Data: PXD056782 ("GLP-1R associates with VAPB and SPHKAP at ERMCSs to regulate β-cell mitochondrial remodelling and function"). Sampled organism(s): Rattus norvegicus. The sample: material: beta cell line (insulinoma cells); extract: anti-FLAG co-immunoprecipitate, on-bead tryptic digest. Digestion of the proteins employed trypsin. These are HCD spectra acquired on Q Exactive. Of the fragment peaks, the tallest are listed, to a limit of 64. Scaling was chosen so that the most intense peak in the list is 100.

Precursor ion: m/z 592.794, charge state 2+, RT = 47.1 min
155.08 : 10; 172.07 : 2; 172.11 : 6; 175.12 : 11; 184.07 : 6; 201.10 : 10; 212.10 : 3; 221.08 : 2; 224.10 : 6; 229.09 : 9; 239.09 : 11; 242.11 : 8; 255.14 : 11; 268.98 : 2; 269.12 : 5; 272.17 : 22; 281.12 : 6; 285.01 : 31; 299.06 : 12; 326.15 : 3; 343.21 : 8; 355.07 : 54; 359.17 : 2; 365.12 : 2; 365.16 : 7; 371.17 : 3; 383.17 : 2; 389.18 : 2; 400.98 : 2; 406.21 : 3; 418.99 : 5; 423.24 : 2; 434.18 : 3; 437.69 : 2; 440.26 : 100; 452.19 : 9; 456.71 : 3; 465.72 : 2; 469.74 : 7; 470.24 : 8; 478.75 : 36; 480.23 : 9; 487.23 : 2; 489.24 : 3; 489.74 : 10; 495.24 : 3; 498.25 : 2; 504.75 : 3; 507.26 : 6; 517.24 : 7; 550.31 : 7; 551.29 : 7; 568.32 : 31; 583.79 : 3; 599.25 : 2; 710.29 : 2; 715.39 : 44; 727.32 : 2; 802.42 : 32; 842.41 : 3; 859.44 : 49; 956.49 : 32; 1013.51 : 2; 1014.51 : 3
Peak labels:
int(GP) 155.08
b3 172.07
y1 175.12
a4 201.10
int(GGP) 212.10
int(PGS-H2O) 224.10
b4 229.09
int(PGS) 242.11
y2-NH3 255.14
int(GGGP) 269.12
y2 272.17
b5 326.15
y3 343.21
b6-H2O 365.16
b6 383.17
y4-NH3 423.24
y4 440.26
b7-H2O 452.19
y9-H2O^2 469.74
y9-H2O^2+i 470.24
y9^2 478.75
y10-H2O^2 498.25
y10^2 507.26
int(PGSFQ) 517.24
y5-NH3 551.29
y5 568.32
precursor-H2O^2 583.79
b8-H2O 599.25
y6 715.39
y7 802.42
y8-NH3 842.41
y8 859.44
y9 956.49
y10 1013.51
Best hit: GGGGPGSFQPAPR - 0.99
Calculated mass: 1183.5734 Da; Matched intensity: 71%; Bonds covered: 10 of 12; Measured neutral mass: 1183.573 Da; Order taken from the database: none